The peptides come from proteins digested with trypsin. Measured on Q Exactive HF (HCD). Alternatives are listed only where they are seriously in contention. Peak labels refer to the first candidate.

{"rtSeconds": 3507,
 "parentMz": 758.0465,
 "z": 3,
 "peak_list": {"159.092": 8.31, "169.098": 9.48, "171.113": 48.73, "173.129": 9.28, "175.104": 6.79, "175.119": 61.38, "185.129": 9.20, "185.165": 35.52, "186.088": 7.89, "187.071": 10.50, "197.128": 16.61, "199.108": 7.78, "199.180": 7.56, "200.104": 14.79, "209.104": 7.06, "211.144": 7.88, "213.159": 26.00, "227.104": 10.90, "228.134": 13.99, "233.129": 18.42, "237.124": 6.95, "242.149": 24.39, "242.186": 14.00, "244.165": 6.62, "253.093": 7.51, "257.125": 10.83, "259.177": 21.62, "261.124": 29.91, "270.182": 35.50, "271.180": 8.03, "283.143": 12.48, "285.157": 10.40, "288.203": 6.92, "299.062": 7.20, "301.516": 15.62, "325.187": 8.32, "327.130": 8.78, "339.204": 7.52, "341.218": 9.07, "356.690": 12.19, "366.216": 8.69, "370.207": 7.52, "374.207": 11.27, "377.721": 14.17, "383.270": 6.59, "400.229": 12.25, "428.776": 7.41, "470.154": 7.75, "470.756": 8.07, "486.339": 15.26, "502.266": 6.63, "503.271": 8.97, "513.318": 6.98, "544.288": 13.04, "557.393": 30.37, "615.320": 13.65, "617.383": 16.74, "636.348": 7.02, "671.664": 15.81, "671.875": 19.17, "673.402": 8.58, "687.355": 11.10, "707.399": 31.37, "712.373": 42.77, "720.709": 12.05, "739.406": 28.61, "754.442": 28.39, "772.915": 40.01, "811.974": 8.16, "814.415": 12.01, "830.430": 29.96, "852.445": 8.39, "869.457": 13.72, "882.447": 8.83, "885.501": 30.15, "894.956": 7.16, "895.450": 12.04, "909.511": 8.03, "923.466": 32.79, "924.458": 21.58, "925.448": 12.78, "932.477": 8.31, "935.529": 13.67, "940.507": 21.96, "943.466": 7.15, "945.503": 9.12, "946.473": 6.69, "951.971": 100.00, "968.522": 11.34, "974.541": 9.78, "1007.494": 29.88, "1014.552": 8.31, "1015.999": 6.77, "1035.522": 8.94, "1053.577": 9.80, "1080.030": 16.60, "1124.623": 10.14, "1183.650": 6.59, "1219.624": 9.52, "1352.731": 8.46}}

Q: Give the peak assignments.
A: 175.119 y1 +R | 557.393 y4 +LLR | 428.776 y7^2+ +AID | 636.348 y11^2+ | 671.875 y12^2+ +A | 707.399 y13^2+ +A | 772.915 y14^2+ +M | 830.430 y15^2+ +D | 894.956 y16^2+ +E | 923.466 y17^2+ +G | 951.971 y18^2+ +G | 1015.999 y19^2+ +Q | 1080.030 y21^2+ +GA | 171.113 b2 +LG | 242.149 b3 +A | 370.207 b4 +Q | 1183.650 y10-NH3 | 943.466 y18-NH3^2+ | 1007.494 y19-NH3^2+ | 257.125 int(GAQ) | 895.450 y16^2+ 13C

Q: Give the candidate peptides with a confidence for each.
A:
* LGAQGGEDMAAASQEAIDLLRR (confidence 90%)
Looks chimeric with: IVGIGEHDVDLALADHMVVLR (3+, m/z 758.08): 213.159 b2 | 270.182 b3 | 288.203 y2 | 486.339 y4 | 617.383 y5 | 754.442 y6 | 940.507 y8 | 1124.623 y10 | 1352.731 y12